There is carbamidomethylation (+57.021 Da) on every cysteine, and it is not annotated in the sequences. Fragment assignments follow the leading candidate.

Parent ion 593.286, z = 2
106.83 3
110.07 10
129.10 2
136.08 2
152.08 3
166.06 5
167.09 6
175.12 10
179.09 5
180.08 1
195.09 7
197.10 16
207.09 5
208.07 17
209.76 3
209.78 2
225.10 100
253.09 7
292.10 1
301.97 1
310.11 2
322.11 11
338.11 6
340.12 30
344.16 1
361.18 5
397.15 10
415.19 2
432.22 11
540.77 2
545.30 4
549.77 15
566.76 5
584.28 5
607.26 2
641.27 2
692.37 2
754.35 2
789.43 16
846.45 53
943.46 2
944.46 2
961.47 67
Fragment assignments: y1+ +R 175.12, y3+ +GE 361.18, y4+ +A 432.22, y5+ +I 545.30, y6+ +F 692.37, y7+ +P 789.43, y8+ +G 846.45, y9+ +D 961.47, y10++ +H 549.77, b2+ +SH 225.10, b3+ +D 340.12, b4+ +G 397.15, b6+ +PF 641.27, b7+ +I 754.35, y3-NH3+ 344.16, y4-NH3+ 415.19, y9-H2O+ 943.46, y10-H2O++ 540.77, b2-H2O+ 207.09, b3-H2O+ 322.11, a2+ 197.10, prec-H2O++ 584.28, HD internal 253.09, HDG internal 310.11, H immonium 110.07, y9-H2O+ isotope 944.46
Leading candidate: SHDGPFIAGER
Est. probability: 99%
Modifications: none
Formula: C51H76N16O17
Matched intensity: 85%
Cleavages seen: 9 of 10
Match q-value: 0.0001
Precursor neutral mass: 1184.557 Da
Order taken from the database: G9-E10

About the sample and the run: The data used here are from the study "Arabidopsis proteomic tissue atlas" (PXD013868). The specimen is from Arabidopsis thaliana. Sample details: strain: Columbia-0; genotype: wild type. Protein cleavage by trypsin. Acquisition details: instrument Q Exactive HF, fragmentation HCD.